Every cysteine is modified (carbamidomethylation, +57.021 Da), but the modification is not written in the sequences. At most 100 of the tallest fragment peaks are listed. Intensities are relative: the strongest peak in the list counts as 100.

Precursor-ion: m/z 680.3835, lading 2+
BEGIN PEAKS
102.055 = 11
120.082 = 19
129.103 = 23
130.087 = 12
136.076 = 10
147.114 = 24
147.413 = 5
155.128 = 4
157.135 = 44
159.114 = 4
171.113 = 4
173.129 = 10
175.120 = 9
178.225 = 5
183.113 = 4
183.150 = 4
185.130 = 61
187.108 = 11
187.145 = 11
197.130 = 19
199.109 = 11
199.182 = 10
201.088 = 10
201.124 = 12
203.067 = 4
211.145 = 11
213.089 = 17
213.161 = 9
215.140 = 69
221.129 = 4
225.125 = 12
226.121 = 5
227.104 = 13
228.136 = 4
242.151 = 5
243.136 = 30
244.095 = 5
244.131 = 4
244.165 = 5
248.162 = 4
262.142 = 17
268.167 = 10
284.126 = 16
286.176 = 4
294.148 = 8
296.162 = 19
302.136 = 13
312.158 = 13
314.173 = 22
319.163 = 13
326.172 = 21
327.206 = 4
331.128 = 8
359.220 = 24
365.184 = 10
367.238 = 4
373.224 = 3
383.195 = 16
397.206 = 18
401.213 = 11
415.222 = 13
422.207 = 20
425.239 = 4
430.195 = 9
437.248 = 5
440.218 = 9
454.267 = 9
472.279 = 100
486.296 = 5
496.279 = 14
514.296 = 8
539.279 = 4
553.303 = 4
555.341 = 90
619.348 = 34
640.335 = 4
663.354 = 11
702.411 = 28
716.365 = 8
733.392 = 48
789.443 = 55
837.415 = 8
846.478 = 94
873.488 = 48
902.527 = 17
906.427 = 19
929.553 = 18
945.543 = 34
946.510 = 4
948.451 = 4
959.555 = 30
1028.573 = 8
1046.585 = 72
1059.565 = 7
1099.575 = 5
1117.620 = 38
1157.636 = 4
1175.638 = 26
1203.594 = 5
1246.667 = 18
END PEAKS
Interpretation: LAETVLNFPLDK, 99%
Calculated mass: 1358.7446 Da; Error: +5.8 ppm; Share of listed intensity explained: 50%; Bonds covered: 10 of 11; Neutral mass: 1358.752 Da; Termini: one end was not made by the enzyme
Annotation: 102.055 is Imm-E, 120.082 is Imm-F, 129.103 is y(1)-H2O, 130.087 is y(1)-NH3, 147.114 is y(1), 157.135 is a(2), 173.129 is internal-TV-CO, 183.113 is internal-TV-H2O, 183.150 is internal-PL-CO, 185.130 is b(2), 201.088 is internal-AE, 201.124 is internal-TV, 211.145 is internal-PL, 213.161 is internal-VL, 228.136 is internal-LN, 244.131 is y(2)-H2O, 262.142 is y(2), 284.126 is internal-AET-H2O, 286.176 is a(3), 296.162 is b(3)-H2O, 302.136 is internal-AET, 314.173 is b(3), 326.172 is internal-PLD, 327.206 is internal-VLN, 397.206 is b(4)-H2O, 415.222 is b(4), 454.267 is y(4)-H2O, 472.279 is y(4), 496.279 is b(5)-H2O, 619.348 is y(5), 716.365 is y(6)-NH3, 733.392 is y(6), 846.478 is y(7), 945.543 is y(8), 1046.585 is y(9), 1157.636 is y(10)-H2O, 1175.638 is y(10), 1246.667 is y(11)

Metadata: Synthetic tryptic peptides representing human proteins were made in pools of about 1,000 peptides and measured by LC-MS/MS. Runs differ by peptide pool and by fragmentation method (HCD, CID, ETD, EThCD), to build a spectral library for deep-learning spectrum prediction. Experimental condition: run type: standard; material: synthetic tryptic peptide pool. The measurements used Orbitrap Fusion ETD as the mass spectrometer and HCD for fragmentation. Source: synthetic peptides.